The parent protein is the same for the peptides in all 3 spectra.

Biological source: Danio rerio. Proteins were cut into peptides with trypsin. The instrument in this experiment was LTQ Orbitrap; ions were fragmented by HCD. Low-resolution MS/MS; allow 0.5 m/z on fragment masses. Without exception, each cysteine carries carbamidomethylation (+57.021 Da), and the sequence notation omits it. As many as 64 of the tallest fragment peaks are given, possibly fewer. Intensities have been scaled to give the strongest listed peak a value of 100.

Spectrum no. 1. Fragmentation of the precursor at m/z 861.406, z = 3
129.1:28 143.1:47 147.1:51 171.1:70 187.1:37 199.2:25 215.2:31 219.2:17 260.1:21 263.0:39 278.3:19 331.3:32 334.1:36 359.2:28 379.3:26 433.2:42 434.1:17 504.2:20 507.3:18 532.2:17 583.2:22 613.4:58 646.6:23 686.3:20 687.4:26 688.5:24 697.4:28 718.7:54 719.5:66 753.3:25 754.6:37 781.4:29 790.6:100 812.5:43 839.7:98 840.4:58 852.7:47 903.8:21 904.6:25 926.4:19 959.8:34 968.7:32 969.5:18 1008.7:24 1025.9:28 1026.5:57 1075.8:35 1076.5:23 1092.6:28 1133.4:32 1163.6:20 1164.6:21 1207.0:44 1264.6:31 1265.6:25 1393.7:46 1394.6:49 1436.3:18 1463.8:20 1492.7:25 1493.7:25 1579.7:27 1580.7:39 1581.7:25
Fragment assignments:
147.1  y1 +K
278.3  y2 +M
379.3  y3 +T
613.4  y5 +YA
1092.6  y9
1163.6  y10 +A
1264.6  y11 +T
1393.7  y12 +E
697.4  y12++
1492.7  y13 +V
1579.7  y14 +S
790.6  y14++
903.8  y16++ +NL
968.7  y17++ +E
1025.9  y18++ +D
1075.8  y19++ +V
1133.4  y20++ +D
1207.0  y21++ +F
171.1  b2 +VA
433.2  b4 +FD
532.2  b5 +V
129.1  y1-H2O
260.1  y2-H2O
781.4  y14-H2O++
143.1  a2
434.1  b4 13C
1265.6  y11 13C
1394.6  y12 13C
1493.7  y13 13C
Candidate: VAFDVDENLSVETANEHVYATMK
Conf.: firm

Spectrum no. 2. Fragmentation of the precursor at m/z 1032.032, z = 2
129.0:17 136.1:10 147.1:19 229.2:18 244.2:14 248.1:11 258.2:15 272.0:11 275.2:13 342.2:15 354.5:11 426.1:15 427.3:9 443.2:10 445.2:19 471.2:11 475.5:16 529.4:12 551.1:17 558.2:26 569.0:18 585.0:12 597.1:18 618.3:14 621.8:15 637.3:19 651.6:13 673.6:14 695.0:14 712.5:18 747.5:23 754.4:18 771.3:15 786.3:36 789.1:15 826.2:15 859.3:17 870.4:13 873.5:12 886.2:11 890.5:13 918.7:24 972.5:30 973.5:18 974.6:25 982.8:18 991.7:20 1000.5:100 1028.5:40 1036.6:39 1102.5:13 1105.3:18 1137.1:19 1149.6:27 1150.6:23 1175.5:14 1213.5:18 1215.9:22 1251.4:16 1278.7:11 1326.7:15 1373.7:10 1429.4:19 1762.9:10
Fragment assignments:
147.1  y1 +K
275.2  y2 +Q
475.5  y4 +SI
1036.6  y9
1149.6  y10 +L
982.8  y17++
229.2  b2 +VE
342.2  b3 +L
471.2  b4 +E
558.2  b5 +S
786.3  b7 +DI
129.0  y1-H2O
258.2  y2-NH3
1373.7  y12-NH3
443.2  a4
1150.6  y10 13C
Candidate: VELESDIKLPEM(+15.99)TSSIQK
Conf.: firm

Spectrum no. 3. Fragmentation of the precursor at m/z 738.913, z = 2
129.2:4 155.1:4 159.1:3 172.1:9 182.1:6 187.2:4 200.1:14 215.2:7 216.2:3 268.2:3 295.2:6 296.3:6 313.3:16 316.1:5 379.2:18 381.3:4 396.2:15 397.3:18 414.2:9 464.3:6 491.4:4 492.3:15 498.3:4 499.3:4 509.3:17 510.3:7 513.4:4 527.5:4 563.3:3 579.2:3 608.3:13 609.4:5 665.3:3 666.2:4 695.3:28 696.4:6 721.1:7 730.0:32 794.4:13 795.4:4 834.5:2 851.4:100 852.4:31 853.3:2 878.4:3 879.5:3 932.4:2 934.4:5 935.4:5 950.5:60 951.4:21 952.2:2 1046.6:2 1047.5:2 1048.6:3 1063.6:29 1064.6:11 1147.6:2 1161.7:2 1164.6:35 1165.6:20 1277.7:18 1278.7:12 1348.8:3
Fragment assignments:
608.3  y5
695.3  y6 +S
794.4  y7 +V
851.4  y8 +G
950.5  y9 +V
1063.6  y10 +L
1164.6  y11 +T
1277.7  y12 +L
1348.8  y13 +A
200.1  b2 +QA
313.3  b3 +L
414.2  b4 +T
492.3  y4-NH3
932.4  y9-H2O
1046.6  y10-NH3
1147.6  y11-NH3
182.1  b2-H2O
295.2  b3-H2O
296.3  b3-NH3
396.2  b4-H2O
397.3  b4-NH3
665.3  b7-H2O
172.1  a2
509.3  b5-H2O or y4
730.0  prec-H2O++
696.4  y6 13C
795.4  y7 13C
852.4  y8 13C
951.4  y9 13C
1064.6  y10 13C
1165.6  y11 13C
1278.7  y12 13C
Candidate: QALTLVGVSVYNGR
Conf.: firm

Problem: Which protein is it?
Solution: Apolipoprotein Bb, tandem duplicate 1 isoform X1 (apobb.1, A0A8M2B7H0).